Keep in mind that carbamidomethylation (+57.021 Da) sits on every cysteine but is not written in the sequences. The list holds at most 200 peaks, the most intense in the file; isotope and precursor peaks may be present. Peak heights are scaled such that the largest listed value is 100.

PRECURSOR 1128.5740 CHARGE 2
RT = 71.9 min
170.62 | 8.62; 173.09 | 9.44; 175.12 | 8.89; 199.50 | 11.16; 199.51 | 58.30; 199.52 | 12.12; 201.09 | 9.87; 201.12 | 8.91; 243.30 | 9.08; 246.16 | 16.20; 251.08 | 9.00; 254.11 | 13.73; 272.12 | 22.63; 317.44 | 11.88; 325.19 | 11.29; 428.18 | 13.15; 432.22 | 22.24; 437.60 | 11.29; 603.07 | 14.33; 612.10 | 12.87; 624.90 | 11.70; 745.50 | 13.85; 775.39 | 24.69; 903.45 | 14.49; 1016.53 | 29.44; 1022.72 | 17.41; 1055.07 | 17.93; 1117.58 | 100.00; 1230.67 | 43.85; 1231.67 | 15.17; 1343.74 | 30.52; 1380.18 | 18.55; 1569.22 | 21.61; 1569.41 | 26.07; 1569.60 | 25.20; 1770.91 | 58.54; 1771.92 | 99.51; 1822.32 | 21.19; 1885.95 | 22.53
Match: EAAVDPSNELLTLQTELGEAR
Confidence in the match: near certain, 99%
PTMs: none | Calculated monoisotopic mass: 2255.1281 Da | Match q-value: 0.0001 | Measured neutral mass: 2255.133 Da
Identified fragments: 175.12 y(1)+, 246.16 y(2)+, 432.22 y(4)+, 775.39 y(7)+, 903.45 y(8)+, 1016.53 y(9)+, 1117.58 y(10)+, 1230.67 y(11)+, 1343.74 y(12)+, 1770.91 y(16)+, 1885.95 y(17)+, 201.09 b(2)+, 272.12 b(3)+, 254.11 b(3)-H2O+, 173.09 a(2)+, 428.18 int. PSNE, 1231.67 y(11)+ 13C, 1771.92 y(16)+ 13C

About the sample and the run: Biological source: Schistosoma mansoni. The study maps the proteins of the esophagus and gut of adult Schistosoma mansoni to find vaccine candidates targeted by protective immunity. Dissected esophageal fragments and male heads were compared by shotgun proteomics with the posterior third of the male body, used as a reference proteome for relative quantification. The sample: material: esophageal fragment; time: adult, 45 days after mouse infection. Proteins were cut into peptides with trypsin.